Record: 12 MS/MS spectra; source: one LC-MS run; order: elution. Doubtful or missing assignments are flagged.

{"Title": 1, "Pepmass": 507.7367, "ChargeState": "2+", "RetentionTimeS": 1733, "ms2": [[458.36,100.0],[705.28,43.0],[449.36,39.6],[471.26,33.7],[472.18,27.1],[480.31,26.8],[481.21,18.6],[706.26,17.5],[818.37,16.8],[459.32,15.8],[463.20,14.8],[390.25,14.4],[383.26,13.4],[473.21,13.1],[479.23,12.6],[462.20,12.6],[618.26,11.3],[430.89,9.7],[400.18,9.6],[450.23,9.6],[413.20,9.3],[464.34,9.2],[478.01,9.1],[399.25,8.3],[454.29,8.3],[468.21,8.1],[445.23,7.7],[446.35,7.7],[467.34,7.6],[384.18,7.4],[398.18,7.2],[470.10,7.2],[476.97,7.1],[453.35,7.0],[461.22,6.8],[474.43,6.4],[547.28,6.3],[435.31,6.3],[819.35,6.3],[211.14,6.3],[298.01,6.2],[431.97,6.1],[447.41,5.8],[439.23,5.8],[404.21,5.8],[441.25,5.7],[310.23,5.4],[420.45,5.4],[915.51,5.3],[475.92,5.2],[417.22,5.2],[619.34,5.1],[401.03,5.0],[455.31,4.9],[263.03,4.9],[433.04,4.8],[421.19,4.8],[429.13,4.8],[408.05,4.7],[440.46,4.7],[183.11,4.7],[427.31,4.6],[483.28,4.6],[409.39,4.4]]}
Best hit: VPLSAY[+79.9663]ER
Posterior probability: 0.98
Calculated mass: 1013.4583 Da | Share of listed intensity explained: 36% | Cleavages seen: 5 of 7 | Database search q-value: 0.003 | Protein's organism: Homo sapiens | Residues whose order the peaks leave open: Y6-R8
Fragment matches: 310.23 is b3 | 449.36 is y7-H2O(2+) | 458.36 is y7(2+) | 468.21 is b5 | 547.28 is y3 | 618.26 is y4 | 619.34 is y4 iso1 | 705.28 is y5 | 706.26 is y5 iso1 | 818.37 is y6 | 819.35 is y6 iso1 | 915.51 is y7

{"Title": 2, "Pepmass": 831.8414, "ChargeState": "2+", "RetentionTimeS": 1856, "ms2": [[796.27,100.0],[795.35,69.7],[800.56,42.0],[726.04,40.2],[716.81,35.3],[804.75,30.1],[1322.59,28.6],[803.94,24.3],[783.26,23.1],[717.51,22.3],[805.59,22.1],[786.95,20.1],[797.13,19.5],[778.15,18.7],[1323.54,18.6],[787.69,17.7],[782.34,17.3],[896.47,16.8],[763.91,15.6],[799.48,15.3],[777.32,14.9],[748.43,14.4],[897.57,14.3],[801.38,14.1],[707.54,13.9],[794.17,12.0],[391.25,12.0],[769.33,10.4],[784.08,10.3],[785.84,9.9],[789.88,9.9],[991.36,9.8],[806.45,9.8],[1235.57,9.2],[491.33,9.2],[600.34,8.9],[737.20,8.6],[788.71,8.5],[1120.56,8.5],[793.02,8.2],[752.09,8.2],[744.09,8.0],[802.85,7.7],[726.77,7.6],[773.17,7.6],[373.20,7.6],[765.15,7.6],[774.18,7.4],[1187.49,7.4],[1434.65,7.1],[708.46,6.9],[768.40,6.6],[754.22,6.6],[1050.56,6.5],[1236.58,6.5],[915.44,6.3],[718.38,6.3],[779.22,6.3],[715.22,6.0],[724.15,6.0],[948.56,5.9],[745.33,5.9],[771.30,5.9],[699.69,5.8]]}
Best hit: VLQSDEY[+79.9663]EEVEDK
Posterior probability: 0.98
Calculated mass: 1661.6709 Da | Share of listed intensity explained: 22% | Cleavages seen: 8 of 12 | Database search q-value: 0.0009 | Protein's organism: Homo sapiens | Residues whose order the peaks leave open: E8-V10, E11-K13
Fragment matches: 373.20 is y3-H2O | 391.25 is y3 | 716.81 is y11-H2O(2+) | 726.04 is y11(2+) | 748.43 is y6 | 782.34 is y12(2+) | 915.44 is b7 | 991.36 is y7 | 1120.56 is y8 | 1235.57 is y9 | 1236.58 is y9 iso1 | 1322.59 is y10 | 1323.54 is y10 iso1

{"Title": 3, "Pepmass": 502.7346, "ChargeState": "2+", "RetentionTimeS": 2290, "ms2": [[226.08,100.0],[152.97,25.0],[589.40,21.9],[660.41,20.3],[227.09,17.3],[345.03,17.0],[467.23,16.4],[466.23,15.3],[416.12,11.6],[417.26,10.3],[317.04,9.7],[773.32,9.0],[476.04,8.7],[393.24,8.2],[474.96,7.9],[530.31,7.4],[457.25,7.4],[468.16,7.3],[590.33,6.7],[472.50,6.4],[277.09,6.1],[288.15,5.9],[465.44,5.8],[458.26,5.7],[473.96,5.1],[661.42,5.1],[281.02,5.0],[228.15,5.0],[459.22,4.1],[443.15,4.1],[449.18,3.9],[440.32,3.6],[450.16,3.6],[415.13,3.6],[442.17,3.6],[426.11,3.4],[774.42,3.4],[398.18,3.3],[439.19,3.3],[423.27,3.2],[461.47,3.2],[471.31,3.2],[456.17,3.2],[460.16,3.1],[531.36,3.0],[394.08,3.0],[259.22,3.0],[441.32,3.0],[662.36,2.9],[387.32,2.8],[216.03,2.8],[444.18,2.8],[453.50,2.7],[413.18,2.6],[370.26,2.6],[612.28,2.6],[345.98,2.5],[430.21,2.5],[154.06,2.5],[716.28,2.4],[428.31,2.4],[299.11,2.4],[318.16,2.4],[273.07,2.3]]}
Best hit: TY[+79.9663]APVAFR
Posterior probability: 0.80
Other candidates: T[+79.9663]YAPVAFR (0.10)
The site of the modification is ambiguous.
Fragment matches (best match): 317.04 is a2 | 345.03 is b2 | 393.24 is y3 | 394.08 is y3 iso1 | 398.18 is b3-H2O | 416.12 is b3 | 589.40 is y5 | 590.33 is y5 iso1 | 612.28 is b5 | 660.41 is y6 | 661.42 is y6 iso1

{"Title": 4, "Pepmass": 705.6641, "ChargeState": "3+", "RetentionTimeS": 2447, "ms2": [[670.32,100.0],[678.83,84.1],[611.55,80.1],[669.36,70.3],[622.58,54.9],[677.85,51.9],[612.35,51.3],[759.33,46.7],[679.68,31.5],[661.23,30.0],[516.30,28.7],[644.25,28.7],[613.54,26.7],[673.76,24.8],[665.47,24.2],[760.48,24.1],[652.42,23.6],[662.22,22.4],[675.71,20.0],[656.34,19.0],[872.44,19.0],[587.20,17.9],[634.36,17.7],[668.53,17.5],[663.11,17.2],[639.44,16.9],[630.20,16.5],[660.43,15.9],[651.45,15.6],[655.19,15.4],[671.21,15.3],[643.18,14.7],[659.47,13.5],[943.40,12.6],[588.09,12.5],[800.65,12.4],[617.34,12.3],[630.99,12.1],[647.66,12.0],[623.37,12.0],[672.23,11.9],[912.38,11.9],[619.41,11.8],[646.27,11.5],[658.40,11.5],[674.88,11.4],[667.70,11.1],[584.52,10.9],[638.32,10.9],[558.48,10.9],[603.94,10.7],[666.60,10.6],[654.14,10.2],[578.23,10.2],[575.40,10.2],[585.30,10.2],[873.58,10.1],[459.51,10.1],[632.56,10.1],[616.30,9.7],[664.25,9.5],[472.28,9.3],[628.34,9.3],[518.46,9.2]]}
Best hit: TFLRPSPEDEAIY[+79.9663]GPNTK
Posterior probability: 0.90
Calculated mass: 2113.9722 Da | Share of listed intensity explained: 22% | Cleavages seen: 5 of 17 | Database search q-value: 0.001 | Protein's organism: Homo sapiens | Residues whose order the peaks leave open: T1-R4, P5-E10, G14-K18
Fragment matches: 516.30 is y5 | 518.46 is b4 | 622.58 is b11(2+) | 678.83 is b12(2+) | 759.33 is y6 | 760.48 is y6 iso1 | 800.65 is b13(2+) | 872.44 is y7 | 873.58 is y7 iso1 | 943.40 is y8

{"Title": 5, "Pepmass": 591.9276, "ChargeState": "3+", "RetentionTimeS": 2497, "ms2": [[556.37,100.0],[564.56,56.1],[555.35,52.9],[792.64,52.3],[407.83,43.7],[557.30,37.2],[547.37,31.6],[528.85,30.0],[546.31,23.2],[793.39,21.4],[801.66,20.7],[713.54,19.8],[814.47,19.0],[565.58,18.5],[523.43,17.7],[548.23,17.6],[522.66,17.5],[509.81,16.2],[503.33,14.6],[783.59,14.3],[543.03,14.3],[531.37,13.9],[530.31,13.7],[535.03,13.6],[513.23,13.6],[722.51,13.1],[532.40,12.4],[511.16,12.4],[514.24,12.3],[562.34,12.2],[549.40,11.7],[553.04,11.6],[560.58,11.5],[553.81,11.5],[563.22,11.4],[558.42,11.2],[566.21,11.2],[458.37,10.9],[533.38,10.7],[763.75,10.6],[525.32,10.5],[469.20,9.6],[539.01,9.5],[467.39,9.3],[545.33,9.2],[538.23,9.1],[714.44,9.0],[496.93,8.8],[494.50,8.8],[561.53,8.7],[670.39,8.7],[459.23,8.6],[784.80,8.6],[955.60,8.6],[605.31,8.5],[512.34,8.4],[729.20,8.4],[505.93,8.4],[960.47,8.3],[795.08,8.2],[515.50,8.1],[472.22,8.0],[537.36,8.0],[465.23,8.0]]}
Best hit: TAGTSFM[+15.9949]M[+15.9949]TPY[+79.9663]VVTR
Posterior probability: 0.75
Other candidates: TAGTSFM[+15.9949]M[+15.9949]TPYVVT[+79.9663]R (0.05); something else (0.20)
The site of the modification is ambiguous.
Fragment matches (best match): 407.83 is y6(2+) | 458.37 is y7(2+) | 605.31 is y9(2+) | 722.51 is y11(2+) | 801.66 is y13(2+) | 814.47 is y6 | 960.47 is b9

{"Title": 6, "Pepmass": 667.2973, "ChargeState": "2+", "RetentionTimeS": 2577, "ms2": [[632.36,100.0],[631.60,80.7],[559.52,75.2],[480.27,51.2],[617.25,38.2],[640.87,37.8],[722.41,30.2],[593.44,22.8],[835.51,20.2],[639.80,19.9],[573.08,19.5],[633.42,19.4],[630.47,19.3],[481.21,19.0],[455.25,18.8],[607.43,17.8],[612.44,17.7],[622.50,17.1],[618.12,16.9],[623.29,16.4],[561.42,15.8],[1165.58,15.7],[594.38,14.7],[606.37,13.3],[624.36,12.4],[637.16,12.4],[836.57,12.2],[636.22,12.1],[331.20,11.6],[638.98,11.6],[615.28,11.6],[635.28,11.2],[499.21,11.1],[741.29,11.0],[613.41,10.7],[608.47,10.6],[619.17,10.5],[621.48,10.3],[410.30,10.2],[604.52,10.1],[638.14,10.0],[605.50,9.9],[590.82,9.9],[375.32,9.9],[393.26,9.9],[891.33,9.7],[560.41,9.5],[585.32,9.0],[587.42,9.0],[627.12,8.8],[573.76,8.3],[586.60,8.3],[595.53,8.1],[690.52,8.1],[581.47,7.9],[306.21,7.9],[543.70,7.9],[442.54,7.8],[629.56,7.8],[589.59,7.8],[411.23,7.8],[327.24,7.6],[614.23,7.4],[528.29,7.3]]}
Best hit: APSY[+79.9663]LEISSMR
Posterior probability: 0.98
Calculated mass: 1332.5785 Da | Share of listed intensity explained: 26% | Cleavages seen: 8 of 10 | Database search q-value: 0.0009 | Protein's organism: Homo sapiens | Residues whose order the peaks leave open: S3-Y4, M10-R11
Fragment matches: 306.21 is y2 | 393.26 is y3 | 480.27 is y4 | 499.21 is b4 | 593.44 is y5 | 612.44 is b5 | 631.60 is y10(2+) | 722.41 is y6 | 741.29 is b6 | 835.51 is y7 | 836.57 is y7 iso1 | 1165.58 is y9

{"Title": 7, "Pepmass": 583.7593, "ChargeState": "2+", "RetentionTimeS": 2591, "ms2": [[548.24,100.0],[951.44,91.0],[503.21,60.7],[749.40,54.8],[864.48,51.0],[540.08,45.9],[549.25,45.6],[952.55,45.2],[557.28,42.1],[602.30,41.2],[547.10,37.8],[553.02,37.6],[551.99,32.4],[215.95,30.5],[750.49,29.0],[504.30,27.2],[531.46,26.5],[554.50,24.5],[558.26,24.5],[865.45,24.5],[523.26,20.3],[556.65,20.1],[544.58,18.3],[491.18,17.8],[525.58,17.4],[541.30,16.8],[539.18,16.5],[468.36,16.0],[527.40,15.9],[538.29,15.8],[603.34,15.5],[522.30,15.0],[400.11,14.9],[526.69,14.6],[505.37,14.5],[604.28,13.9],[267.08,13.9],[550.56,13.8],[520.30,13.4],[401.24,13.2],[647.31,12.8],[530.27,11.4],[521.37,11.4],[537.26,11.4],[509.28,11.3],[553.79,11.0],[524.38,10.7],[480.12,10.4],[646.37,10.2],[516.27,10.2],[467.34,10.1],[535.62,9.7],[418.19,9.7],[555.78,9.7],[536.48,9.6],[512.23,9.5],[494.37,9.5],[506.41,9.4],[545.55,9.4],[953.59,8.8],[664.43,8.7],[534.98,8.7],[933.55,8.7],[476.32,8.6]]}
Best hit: NTSDFVY[+79.9663]LK
Posterior probability: 0.99
Calculated mass: 1165.5057 Da | Share of listed intensity explained: 45% | Cleavages seen: 5 of 8 | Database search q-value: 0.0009 | Protein's organism: Homo sapiens | Residues whose order the peaks leave open: N1-T2, Y7-K9
Fragment matches: 400.11 is b4-H2O | 418.19 is b4 | 476.32 is y7(2+) | 503.21 is y3 | 504.30 is y3 iso1 | 548.24 is b5-NH3 | 549.25 is b5-NH3 iso1 | 602.30 is y4 | 603.34 is y4 iso1 | 646.37 is b6-H2O | 647.31 is b6-NH3 | 664.43 is b6 | 749.40 is y5 | 750.49 is y5 iso1 | 864.48 is y6 | 865.45 is y6 iso1 | 951.44 is y7 | 952.55 is y7 iso1

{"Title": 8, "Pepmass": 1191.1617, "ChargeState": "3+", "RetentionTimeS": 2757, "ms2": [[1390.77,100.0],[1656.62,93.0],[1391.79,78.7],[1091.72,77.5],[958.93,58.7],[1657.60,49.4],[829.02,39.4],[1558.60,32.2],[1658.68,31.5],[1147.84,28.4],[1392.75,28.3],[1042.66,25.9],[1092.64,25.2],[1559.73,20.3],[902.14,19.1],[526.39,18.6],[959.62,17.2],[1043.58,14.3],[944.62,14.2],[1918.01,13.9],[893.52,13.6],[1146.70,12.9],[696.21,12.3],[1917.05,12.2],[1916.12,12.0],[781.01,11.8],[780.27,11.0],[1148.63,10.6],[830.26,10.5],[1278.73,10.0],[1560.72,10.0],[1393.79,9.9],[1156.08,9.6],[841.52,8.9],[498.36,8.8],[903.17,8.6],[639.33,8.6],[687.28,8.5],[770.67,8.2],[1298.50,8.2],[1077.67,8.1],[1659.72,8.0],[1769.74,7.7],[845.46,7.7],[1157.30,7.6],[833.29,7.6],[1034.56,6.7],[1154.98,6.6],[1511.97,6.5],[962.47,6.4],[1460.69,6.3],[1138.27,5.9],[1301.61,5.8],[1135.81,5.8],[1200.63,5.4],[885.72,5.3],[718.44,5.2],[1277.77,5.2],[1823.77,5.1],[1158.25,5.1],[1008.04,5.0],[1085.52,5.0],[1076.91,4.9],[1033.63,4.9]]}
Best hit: MLPHAPGVQM[+15.9949]QAIPEDAIPEES[+79.9663]GDEDEDDPDK
Posterior probability: 0.60
Other candidates: M[+15.9949]LPHAPGVQMQAIPEDAIPEES[+79.9663]GDEDEDDPDK (0.30)
The site of the modification is ambiguous.
Protein's organism: Homo sapiens
Fragment matches (best match): 639.33 is b12(2+) | 696.21 is b13(2+) | 718.44 is y6 | 780.27 is y13(2+) or y14-H3PO4(2+) | 829.02 is y14(2+) | 833.29 is y7 | 885.72 is y15(2+) | 902.14 is b17(2+) | 958.93 is b18(2+) | 962.47 is y8 | 1042.66 is y19-H3PO4(2+) | 1077.67 is y9 or y29(3+) | 1091.72 is y19(2+) | 1147.84 is y31(3+) or y20(2+) | 1277.77 is b12 | 1301.61 is y11 | 1390.77 is b13 | 1391.79 is b13 iso1 | 1511.97 is y27(2+) | 1558.60 is y14-H3PO4 or b29-H3PO4(2+) | 1656.62 is y14 | 1657.60 is y14 iso1 | 1769.74 is y15 | 1823.77 is y16-NH3 | 1916.12 is b18 | 1917.05 is b18 iso1

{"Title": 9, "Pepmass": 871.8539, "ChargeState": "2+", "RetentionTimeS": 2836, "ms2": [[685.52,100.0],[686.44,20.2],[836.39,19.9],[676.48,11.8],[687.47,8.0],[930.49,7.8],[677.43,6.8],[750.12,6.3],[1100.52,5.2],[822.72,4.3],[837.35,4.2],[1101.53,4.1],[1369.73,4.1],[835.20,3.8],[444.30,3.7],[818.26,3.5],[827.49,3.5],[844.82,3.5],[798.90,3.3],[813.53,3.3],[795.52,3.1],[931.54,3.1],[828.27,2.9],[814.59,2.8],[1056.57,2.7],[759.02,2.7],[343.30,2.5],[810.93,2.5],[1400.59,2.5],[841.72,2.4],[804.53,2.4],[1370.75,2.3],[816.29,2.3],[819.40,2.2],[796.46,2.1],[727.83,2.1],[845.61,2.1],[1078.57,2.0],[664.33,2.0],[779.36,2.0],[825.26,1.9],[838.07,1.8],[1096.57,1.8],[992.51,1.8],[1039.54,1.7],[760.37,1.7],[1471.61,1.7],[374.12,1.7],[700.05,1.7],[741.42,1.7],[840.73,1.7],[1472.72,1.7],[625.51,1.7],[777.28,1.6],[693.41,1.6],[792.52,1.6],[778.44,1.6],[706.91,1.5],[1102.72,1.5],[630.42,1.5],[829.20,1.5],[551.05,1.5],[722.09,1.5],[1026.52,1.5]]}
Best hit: DEEPGDGLY[+79.9663]GWTAPR
Posterior probability: 0.99
Calculated mass: 1741.6985 Da | Share of listed intensity explained: 51% | Cleavages seen: 7 of 14 | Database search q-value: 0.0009 | Protein's organism: Homo sapiens | Residues whose order the peaks leave open: D1-E2, P4-D6, G7-L8, G10-W11, A13-R15
Fragment matches: 343.30 is y3 | 444.30 is y4 | 676.48 is y12-H2O(2+) | 685.52 is y12(2+) | 750.12 is y13(2+) | 795.52 is b8-H2O | 813.53 is b8 | 930.49 is y7 | 931.54 is y7 iso1 | 1056.57 is b9 | 1100.52 is y9 | 1101.53 is y9 iso1 | 1369.73 is y12 | 1370.75 is y12 iso1 | 1400.59 is b12

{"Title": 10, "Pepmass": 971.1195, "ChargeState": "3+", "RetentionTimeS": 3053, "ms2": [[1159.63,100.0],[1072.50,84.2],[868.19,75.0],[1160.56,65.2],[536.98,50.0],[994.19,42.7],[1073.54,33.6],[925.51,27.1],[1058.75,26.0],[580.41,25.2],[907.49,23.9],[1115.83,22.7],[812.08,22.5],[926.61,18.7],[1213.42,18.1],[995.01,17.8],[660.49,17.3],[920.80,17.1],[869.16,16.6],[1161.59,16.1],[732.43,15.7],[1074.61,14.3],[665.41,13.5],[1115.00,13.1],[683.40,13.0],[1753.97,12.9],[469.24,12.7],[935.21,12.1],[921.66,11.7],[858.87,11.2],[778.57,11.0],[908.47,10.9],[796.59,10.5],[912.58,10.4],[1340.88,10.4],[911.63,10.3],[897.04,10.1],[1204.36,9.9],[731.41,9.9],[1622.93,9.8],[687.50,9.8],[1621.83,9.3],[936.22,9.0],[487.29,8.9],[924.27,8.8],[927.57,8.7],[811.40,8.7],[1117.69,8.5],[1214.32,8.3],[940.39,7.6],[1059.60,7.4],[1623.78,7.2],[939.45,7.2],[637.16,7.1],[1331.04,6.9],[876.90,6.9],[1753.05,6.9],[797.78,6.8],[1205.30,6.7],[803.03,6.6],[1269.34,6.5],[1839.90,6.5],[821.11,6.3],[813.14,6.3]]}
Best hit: SLGTGAPVIESPY[+79.9663]GETISPEDAPESISK
Posterior probability: 0.55
Other candidates: SLGTGAPVIES[+79.9663]PYGETISPEDAPESISK (0.35)
The site of the modification is ambiguous.
Protein's organism: Homo sapiens
Fragment matches (best match): 469.24 is b6-H2O | 487.29 is b6 | 536.98 is y10(2+) | 580.41 is y11(2+) | 637.16 is y12(2+) | 660.49 is y6 | 665.41 is b8-H2O | 683.40 is b8 | 687.50 is y13(2+) | 731.41 is y7 | 778.57 is b9-H2O | 796.59 is b9 | 797.78 is b9 iso1 | 811.40 is b16-H2O(2+) | 868.19 is b17-H2O(2+) | 876.90 is b17(2+) | 907.49 is b10-H2O | 908.47 is b10-H2O iso1 | 911.63 is b18-H2O(2+) | 920.80 is b18(2+) | 925.51 is b10 | 926.61 is b10 iso1 | 994.19 is y18(2+) | 1058.75 is y19(2+) | 1072.50 is y10 | 1073.54 is y10 iso1 | 1115.00 is y20(2+) | 1117.69 is b22-H2O(2+) | 1159.63 is y11 | 1160.56 is y11 iso1 | 1213.42 is y22(2+) | 1839.90 is b18

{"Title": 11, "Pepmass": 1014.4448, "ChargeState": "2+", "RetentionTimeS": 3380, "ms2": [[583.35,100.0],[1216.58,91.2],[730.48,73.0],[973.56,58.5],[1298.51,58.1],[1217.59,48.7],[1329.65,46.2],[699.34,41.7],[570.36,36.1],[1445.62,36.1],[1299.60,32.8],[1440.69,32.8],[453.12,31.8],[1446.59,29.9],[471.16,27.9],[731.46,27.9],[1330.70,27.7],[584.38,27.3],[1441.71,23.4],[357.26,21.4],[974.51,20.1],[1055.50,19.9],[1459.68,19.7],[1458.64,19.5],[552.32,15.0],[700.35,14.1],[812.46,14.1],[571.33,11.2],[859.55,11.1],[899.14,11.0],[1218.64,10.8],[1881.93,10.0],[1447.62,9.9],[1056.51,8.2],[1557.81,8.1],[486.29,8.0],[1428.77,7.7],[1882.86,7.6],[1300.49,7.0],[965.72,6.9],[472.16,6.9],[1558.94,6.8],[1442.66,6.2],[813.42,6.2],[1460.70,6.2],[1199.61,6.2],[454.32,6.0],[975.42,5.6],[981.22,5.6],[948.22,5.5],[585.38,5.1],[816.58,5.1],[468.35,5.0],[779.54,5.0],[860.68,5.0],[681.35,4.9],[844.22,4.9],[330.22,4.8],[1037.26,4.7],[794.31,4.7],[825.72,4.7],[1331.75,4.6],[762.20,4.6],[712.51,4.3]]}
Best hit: [-17.0265]-QETEVELY[+79.9663]NEFPEPIK
Posterior probability: 0.99
Calculated mass: 2026.8813 Da | Share of listed intensity explained: 86% | Cleavages seen: 12 of 15 | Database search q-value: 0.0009 | Protein's organism: Homo sapiens | Residues whose order the peaks leave open: Q1-T3, P14-I15
Fragment matches: 357.26 is y3 | 453.12 is b4-H2O | 468.35 is y4-H2O | 471.16 is b4 | 472.16 is b4 iso1 | 486.29 is y4 | 552.32 is b5-H2O | 570.36 is b5 | 571.33 is b5 iso1 | 583.35 is y5 | 584.38 is y5 iso1 | 681.35 is b6-H2O | 699.34 is b6 | 700.35 is b6 iso1 | 712.51 is y6-H2O | 730.48 is y6 | 731.46 is y6 iso1 | 779.54 is y12(2+) | 794.31 is b7-H2O | 812.46 is b7 | 813.42 is b7 iso1 | 844.22 is y13(2+) | 859.55 is y7 | 860.68 is y7 iso1 | 973.56 is y8 | 974.51 is y8 iso1 | 1055.50 is b8 | 1056.51 is b8 iso1 | 1199.61 is y9-NH3 | 1216.58 is y9 | 1217.59 is y9 iso1 | 1298.51 is b10 | 1299.60 is b10 iso1 | 1329.65 is y10 | 1330.70 is y10 iso1 | 1445.62 is b11 | 1446.59 is b11 iso1 | 1458.64 is y11 | 1459.68 is y11 iso1 | 1557.81 is y12 | 1558.94 is y12 iso1 | 1881.93 is b15 | 1882.86 is b15 iso1

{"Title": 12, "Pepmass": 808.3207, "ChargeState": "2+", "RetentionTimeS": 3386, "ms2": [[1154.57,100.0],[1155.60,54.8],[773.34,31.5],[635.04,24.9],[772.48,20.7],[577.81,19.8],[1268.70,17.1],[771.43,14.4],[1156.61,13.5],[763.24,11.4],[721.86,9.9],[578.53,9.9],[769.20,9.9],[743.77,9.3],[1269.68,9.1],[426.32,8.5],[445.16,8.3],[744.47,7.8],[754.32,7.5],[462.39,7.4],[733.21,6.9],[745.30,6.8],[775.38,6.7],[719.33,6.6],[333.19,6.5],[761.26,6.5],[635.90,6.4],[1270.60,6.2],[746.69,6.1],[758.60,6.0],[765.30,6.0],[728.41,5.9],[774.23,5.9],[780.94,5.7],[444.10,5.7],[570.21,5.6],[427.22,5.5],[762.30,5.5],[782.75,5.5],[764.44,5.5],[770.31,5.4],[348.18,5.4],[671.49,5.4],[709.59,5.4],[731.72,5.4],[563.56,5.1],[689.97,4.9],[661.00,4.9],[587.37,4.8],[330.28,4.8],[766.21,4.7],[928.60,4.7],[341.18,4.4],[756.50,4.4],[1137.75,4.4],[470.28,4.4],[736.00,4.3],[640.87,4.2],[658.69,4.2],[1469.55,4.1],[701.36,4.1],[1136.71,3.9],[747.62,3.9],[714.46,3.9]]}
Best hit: [+42.0106]-SSMNPEY[+79.9663]DYLFK
Posterior probability: 0.55
Other candidates: [+42.0106]-SSMNPEYDY[+79.9663]LFK (0.40)
The site of the modification is ambiguous.
Protein's organism: Homo sapiens
Fragment matches (best match): 330.28 is b3-H2O | 348.18 is b3 | 445.16 is b4-NH3 | 462.39 is b4 | 577.81 is y8(2+) | 635.04 is y9(2+) | 671.49 is b6-NH3 | 743.77 is y11(2+) | 928.60 is y6 | 1136.71 is y8-H2O | 1154.57 is y8 | 1155.60 is y8 iso1 | 1268.70 is y9 | 1269.68 is y9 iso1

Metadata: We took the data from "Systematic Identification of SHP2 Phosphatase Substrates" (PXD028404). Source species: Homo sapiens. EGF-stimulated HEK293 cells; tryptic digestion; phosphopeptides enriched by PolyMAC after immunoprecipitation, or by PT66 pY antibody plus PolyMAC for global analysis; LC-MS/MS on LTQ Orbitrap Velos; Proteome Discoverer 2.2. The sample: strain: HEK293 SHP2 knockout; material: cells; genotype: SHP2 C459S/D425A substrate-trapping mutant; treatment: EGF; extract: global, PT66 phosphotyrosine antibody and PolyMAC enrichment. The digestion used trypsin. Peptides were fragmented with CID and the spectra were recorded on LTQ Orbitrap Velos. Fragment tolerance: 0.5 m/z.